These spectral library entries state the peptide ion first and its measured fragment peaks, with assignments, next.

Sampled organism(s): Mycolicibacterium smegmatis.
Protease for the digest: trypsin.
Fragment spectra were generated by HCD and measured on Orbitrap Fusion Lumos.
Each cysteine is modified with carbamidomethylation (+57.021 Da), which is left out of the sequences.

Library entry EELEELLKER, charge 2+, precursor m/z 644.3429
• 129.102/95
• 152.497/53
• 165.075/99
• 175.118/134 y1
• 185.163/74
• 199.180/98
• 213.086/90
• 215.137/75 int EL-28
• 231.096/157 a2
• 241.081/154 b2-18
• 243.133/162 int EL
• 259.091/367 b2
• 303.065/129
• 304.161/191 y2
• 354.164/212 b3-18
• 359.090/280
• 372.174/151 b3
• 426.891/66
• 432.255/279 y3
• 448.562/67
• 458.756/108 y7^2
• 469.606/76
• 497.286/74
• 515.298/409 y8^2
• 545.339/281 y4
• 579.820/70 y9^2
• 608.206/829
• 635.335/999 precursor-18^2
• 658.421/249 y5
• 787.463/457 y6
• 916.507/313 y7
• 991.187/73
• 1029.589/222 y8
Estimated confidence: near certain

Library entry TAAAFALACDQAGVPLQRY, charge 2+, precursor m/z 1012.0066
• 161.860/40
• 175.117/44
• 178.224/88
• 204.614/51
• 227.332/55
• 242.086/51
• 243.323/53
• 244.128/90 b3
• 259.800/48
• 309.350/60
• 315.164/64 b4
• 338.181/74 y2
• 432.223/68
• 444.221/105 b5-18
• 515.255/116 b6-18
• 552.939/51
• 628.341/60 b7-18
• 676.375/999 y5
• 717.386/63 b8
• 832.464/153 y7
• 903.500/92 y8
• 1031.559/88 y9
• 1130.273/55
• 1216.597/61
• 1239.536/60
• 1305.003/52
• 1306.605/126 y11
• 1377.650/137 y12
• 1562.759/61
• 1772.391/62
• 1986.737/62
Estimated confidence: near certain